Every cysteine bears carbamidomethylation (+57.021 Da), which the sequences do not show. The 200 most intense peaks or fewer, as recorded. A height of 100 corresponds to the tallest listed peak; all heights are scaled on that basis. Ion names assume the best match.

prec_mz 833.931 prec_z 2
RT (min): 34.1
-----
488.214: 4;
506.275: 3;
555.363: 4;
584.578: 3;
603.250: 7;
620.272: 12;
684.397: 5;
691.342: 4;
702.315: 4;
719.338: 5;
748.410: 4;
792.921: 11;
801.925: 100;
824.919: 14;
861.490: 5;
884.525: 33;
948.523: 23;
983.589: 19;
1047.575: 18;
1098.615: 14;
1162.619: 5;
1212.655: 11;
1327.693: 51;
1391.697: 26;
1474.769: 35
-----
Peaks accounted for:
b4-NH3	488.214
y4	506.275
y5-CH4SO	555.363
b5-NH3	603.250
b5	620.272
a6	691.342
b6-NH3	702.315
b6	719.338
y6	748.410
prec-H2O 2+	824.919
y7	861.490
y8-CH4SO	884.525
y8	948.523
y9-CH4SO	983.589
y9	1047.575
y10-CH4SO	1098.615
y10	1162.619
b12-H2O	1327.693
y12	1391.697
y13-CH4SO	1474.769
Sequences that fit:
#1 KFDNDVSLEIIAM[Oxidation]R (0.99)
Intensity explained: 69%
Observed mass: 1665.847 Da
Residues the ladder does not order: K1-F2, D3-N4, E9-I10, I11-R14

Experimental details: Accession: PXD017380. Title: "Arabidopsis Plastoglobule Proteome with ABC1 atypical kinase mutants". Species: Arabidopsis thaliana. Experimental condition: strain: Col-0; time: 2.5 weeks growth; medium: soil, 16 hour photoperiod. The protease here was trypsin. Mass spectrometer: Q Exactive.